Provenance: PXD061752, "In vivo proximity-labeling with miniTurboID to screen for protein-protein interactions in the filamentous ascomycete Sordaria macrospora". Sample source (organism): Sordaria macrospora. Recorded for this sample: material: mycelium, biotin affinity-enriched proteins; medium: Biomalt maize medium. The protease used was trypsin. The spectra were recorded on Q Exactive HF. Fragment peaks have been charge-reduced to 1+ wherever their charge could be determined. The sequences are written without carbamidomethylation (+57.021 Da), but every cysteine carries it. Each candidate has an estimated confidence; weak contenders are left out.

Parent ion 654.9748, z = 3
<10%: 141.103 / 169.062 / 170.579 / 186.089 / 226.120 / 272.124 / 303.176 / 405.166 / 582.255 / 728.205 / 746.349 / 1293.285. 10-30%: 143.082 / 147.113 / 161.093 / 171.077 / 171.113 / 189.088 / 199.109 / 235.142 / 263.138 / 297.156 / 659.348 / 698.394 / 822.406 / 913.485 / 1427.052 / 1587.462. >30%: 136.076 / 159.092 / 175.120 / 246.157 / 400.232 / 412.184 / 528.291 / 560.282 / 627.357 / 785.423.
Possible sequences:
- STTDFPAQDSQSAVQPQR | confident
Monoisotopic mass: 1961.9079 Da
Mass error: -2.7 ppm
Share of listed intensity explained: 58%
Backbone bonds with an ion: 10 of 17
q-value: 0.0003
Fragment ions:
mz,ion
400.232,y3+
785.423,y7+
175.120,y1+
627.357,y5+
528.291,y4+
412.184,int PAQD
297.156,int PAQ
698.394,y6+
161.093,a2+
189.088,b2+
171.113,int AV
171.077,b2-H2O+
913.485,y8+
226.120,int QP
405.166,b4+
303.176,y2+
272.124,b3-H2O+